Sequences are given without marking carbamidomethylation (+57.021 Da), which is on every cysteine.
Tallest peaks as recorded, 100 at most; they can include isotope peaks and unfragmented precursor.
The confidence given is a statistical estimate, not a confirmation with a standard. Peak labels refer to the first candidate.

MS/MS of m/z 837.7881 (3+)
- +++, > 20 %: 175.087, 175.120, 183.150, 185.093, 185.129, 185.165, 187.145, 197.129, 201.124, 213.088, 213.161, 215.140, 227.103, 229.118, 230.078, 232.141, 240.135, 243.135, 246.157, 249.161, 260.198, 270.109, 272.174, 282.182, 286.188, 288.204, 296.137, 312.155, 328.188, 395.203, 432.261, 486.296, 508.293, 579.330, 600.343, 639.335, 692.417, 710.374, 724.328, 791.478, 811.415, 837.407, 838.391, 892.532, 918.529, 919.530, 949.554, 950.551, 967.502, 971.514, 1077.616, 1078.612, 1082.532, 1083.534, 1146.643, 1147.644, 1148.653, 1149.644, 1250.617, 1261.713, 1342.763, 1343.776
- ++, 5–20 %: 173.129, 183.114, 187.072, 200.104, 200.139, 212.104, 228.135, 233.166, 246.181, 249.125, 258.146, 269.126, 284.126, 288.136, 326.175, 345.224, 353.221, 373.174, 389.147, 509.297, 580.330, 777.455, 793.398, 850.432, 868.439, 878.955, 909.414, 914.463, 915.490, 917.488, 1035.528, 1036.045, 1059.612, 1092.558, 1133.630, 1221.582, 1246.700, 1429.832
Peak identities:
  175.120 y1 +R
  232.141 y2 +G
  345.224 y3 +I
  432.261 y4 +S
  579.330 y5 +F
  692.417 y6 +L
  791.478 y7 +V
  892.532 y8 +T
  949.554 y9 +G
  1077.616 y10 +Q
  1148.653 y11 +A
  1261.713 y12 +L
  1429.832 y14 +PA
  296.137 b3 +ASH
  395.203 b4 +V
  508.293 b5 +I
  639.335 b6 +M
  710.374 b7 +A
  811.415 b8 +T
  868.439 b9 +G
  967.502 b10 +V
  1082.532 b11 +D
  1250.617 b13 +PA
  1059.612 y10-18
  793.398 b8-18
  850.432 b9-18
  240.135 int(TGV-18)
  258.146 int(TGV)
  282.182 int(PAL)
  284.126 int(DPA)
  312.155 int(VDP)
  353.221 int(PALA)
  373.174 int(TGVD)
  509.297 b5 isotope
  580.330 y5 isotope
  950.551 y9 isotope
  1078.612 y10 isotope
  1083.534 b11 isotope
What it could be:
* ASHVIMATGVDPALAQGTVLFSIGR: 99%
PTMs: none | Molecular formula: C111H183N31O33S | Calculated mass: 2510.3315 Da | Intensity explained: 42% | Cleavages seen: 21 of 24 | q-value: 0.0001 | Measured neutral mass: 2510.342 Da | Residues the ladder does not order: A1-H3, P12-A13

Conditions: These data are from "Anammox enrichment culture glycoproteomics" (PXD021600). Species listed for the study: Candidatus Kuenenia stuttgartensis and Candidatus Brocadia sapporoensis. Sample conditions: material: enrichment culture biomass. Proteolysis was carried out with trypsin. MS/MS on Q Exactive, fragmentation by HCD.